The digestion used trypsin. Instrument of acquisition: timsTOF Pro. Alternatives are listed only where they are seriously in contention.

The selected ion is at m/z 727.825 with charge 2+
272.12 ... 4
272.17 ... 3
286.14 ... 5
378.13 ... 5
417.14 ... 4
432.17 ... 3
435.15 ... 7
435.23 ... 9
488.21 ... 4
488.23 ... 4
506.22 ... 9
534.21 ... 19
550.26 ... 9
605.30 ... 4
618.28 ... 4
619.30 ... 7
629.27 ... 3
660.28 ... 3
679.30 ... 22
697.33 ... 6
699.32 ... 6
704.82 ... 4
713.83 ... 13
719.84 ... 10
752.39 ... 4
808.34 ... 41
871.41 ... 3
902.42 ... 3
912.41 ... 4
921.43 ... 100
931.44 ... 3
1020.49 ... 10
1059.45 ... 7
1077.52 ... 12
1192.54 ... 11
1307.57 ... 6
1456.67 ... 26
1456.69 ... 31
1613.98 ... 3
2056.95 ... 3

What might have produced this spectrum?
FDDGVLEEDYPR
Conf.: 99%
Also possible: -

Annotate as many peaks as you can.
internal DGV 272.12, y2 272.17, b3 378.13, b4-H2O 417.14, b4 435.15, y3 435.23, a5 506.22, b5 534.21, y4 550.26, y5 679.30, y6 808.34, y7 921.43, y8 1020.49, y9 1077.52, y10 1192.54, y11 1307.57

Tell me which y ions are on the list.
y2, y3, y4, y5, y6, y7, y8, y9, y10 and y11.

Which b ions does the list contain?
b3, b4 and b5.

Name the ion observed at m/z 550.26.
m/z 550.26: y4, the last 4 residues (DYPR), charge 1+.

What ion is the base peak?
That's y7 at m/z 921.43, in other words the last 7 residues (LEEDYPR), charge 1+.